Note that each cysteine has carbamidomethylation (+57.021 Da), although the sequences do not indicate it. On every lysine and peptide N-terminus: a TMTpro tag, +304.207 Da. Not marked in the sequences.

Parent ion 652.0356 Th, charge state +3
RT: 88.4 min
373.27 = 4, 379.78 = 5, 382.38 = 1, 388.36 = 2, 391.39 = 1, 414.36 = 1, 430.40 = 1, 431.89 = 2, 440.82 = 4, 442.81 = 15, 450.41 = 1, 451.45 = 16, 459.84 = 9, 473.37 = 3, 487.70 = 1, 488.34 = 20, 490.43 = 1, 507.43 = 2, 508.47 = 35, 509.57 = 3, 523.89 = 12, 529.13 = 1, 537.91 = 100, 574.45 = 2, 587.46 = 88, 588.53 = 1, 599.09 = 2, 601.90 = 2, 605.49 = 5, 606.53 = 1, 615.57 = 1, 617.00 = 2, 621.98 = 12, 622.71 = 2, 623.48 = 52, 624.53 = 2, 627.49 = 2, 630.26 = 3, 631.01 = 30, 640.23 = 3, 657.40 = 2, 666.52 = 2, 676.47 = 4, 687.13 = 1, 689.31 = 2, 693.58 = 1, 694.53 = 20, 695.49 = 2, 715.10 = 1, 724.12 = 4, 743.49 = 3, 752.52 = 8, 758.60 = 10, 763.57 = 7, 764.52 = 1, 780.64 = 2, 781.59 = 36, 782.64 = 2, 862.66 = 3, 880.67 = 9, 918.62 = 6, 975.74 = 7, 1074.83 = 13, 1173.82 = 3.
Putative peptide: PATALCGVVSADGK
Probability: 99%
Next best: n/a
Mass error: -0.0 ppm | Backbone bonds with an ion: 10 of 13 | Source protein: Sister chromatid cohesion protein PDS5 homolog A (PDS5A, Q29RF7) | Organism: Homo sapiens | Neutral mass: 1953.085 Da | Residues whose order the peaks leave open: P1-A2, T3-L5
Fragment matches:
373.27 = 4 (unassigned), 379.78 = 5 (unassigned), 382.38 = 1 (unassigned), 388.36 = 2 (unassigned), 391.39 = 1 (unassigned), 414.36 = 1 (unassigned), 430.40 = 1 (unassigned), 431.89 = 2 (unassigned), 440.82 = 4 (y6²⁺), 442.81 = 15 (unassigned), 450.41 = 1 (unassigned), 451.45 = 16 (y1), 459.84 = 9 (b6²⁺), 473.37 = 3 (b2), 487.70 = 1 (unassigned), 488.34 = 20 (b7²⁺), 490.43 = 1 (unassigned), 507.43 = 2 (unassigned), 508.47 = 35 (y2), 509.57 = 3 (y2 M+1), 523.89 = 12 (unassigned), 529.13 = 1 (unassigned), 537.91 = 100 (b8²⁺), 574.45 = 2 (unassigned), 587.46 = 88 (b9²⁺), 588.53 = 1 (unassigned), 599.09 = 2 (unassigned), 601.90 = 2 (unassigned), 605.49 = 5 (y3-H2O), 606.53 = 1 (y3-H2O M+1), 615.57 = 1 (unassigned), 617.00 = 2 (unassigned), 621.98 = 12 (b10-H2O²⁺), 622.71 = 2 (unassigned), 623.48 = 52 (y3), 624.53 = 2 (y3 M+1), 627.49 = 2 (unassigned), 630.26 = 3 (unassigned), 631.01 = 30 (b10²⁺), 640.23 = 3 (unassigned), 657.40 = 2 (unassigned), 666.52 = 2 (b11²⁺), 676.47 = 4 (y4-H2O), 687.13 = 1 (unassigned), 689.31 = 2 (unassigned), 693.58 = 1 (unassigned), 694.53 = 20 (y4), 695.49 = 2 (y4 M+1), 715.10 = 1 (unassigned), 724.12 = 4 (b12²⁺), 743.49 = 3 (b13-H2O²⁺), 752.52 = 8 (b13²⁺), 758.60 = 10 (b5), 763.57 = 7 (y5-H2O), 764.52 = 1 (y5-H2O M+1), 780.64 = 2 (unassigned), 781.59 = 36 (y5), 782.64 = 2 (y5 M+1), 862.66 = 3 (y6-H2O), 880.67 = 9 (y6), 918.62 = 6 (b6), 975.74 = 7 (b7), 1074.83 = 13 (b8), 1173.82 = 3 (b9).

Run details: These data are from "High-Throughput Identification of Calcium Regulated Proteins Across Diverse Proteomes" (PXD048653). Species of origin: Homo sapiens. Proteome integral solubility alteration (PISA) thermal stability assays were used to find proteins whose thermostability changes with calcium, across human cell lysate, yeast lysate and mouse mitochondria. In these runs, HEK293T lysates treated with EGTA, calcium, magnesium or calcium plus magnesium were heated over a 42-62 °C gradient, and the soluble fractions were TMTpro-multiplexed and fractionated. Sample details: strain: HEK293T; material: cell lysate, soluble fraction after heating; treatment: thermal gradient 42-62 °C (PISA). Proteolysis was carried out with trypsin. Data were collected with CID fragmentation on Orbitrap Eclipse. Fragment masses are of low resolution, good to about 0.5 m/z.